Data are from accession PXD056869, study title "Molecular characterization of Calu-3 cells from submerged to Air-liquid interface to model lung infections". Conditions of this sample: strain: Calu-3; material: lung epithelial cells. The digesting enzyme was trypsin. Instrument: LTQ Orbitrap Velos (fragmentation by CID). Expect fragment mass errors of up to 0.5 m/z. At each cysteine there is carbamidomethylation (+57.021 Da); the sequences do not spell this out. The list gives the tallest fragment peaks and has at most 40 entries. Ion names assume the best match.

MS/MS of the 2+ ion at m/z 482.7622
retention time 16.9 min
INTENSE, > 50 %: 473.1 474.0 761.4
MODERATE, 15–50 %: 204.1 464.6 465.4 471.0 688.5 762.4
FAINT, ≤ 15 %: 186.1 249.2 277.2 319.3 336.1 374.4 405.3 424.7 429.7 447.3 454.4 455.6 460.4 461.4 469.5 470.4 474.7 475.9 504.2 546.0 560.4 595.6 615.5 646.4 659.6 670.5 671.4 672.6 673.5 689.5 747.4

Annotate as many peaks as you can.
y2 +GK 204.1 | y3 +D 319.3 | y4 +K 447.3 | y5 +L 560.4 | y6 +Q 688.5 | b2 +FE 277.2 | b3 +Q 405.3 | b5 +LK 646.4 | b6 +D 761.4 | y2-H2O 186.1 | y6-H2O 670.5 | y6-NH3 671.4 | a2 249.2 | y6 M+1 689.5 | b6 M+1 762.4

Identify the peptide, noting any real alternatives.
FEQLKDGK (0.99)

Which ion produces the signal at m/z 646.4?
m/z 646.4, ion b5, the first 5 residues (FEQLK), charge 1+.